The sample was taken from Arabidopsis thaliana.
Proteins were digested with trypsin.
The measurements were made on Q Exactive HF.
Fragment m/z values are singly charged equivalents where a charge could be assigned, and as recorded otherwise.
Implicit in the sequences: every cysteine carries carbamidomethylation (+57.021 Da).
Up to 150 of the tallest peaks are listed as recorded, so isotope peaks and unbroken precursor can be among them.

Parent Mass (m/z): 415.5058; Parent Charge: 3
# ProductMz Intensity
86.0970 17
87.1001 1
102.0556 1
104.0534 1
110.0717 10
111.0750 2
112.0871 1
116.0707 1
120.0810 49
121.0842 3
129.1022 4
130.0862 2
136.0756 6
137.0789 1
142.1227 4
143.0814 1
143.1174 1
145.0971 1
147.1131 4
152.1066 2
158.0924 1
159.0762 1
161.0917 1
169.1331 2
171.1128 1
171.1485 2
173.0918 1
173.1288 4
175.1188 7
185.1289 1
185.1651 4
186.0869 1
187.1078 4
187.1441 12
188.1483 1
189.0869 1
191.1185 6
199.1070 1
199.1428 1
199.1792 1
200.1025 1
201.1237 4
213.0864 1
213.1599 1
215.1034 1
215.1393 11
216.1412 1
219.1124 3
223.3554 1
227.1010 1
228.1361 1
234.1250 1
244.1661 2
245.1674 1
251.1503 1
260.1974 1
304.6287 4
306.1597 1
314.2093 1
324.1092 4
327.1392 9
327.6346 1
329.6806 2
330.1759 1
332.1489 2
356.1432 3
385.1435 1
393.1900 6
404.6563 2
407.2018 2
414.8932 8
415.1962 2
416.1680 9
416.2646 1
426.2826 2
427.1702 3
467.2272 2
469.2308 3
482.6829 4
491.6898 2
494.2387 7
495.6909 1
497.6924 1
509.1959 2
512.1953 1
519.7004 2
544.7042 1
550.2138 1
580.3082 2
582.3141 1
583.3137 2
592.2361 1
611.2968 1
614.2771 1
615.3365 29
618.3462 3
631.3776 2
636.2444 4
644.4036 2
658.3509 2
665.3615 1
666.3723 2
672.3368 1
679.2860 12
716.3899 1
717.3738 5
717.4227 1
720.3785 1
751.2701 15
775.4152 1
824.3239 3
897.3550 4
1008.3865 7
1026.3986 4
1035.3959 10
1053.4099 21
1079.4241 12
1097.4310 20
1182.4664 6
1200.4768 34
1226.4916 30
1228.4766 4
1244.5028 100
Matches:
- FAELHDTSMR and a calcium ion in place of two protons (+37.947 Da), position not fixed by the fragments - probable
Neutral mass: 1243.496 Da
Fragment assignments: immonium L/I at 86.0970, immonium L/I M+1 at 87.1001, immonium E at 102.0556, immonium M at 104.0534, immonium H at 110.0717, immonium H M+1 at 111.0750, immonium R-NH3 at 112.0871, immonium F at 120.0810, immonium F M+1 at 121.0842, y1-NH3 at 158.0924, y1 at 175.1188, a2 at 191.1185, b2 at 219.1124, y2 at 306.1597, y5^2+ at 324.1092, y3 at 393.1900, y4 at 494.2387, b6 at 751.2701, y7 at 897.3550, y8-H2O at 1008.3865, y8 at 1026.3986, y9-H2O at 1079.4241, y9 at 1097.4310, precursor at 1244.5028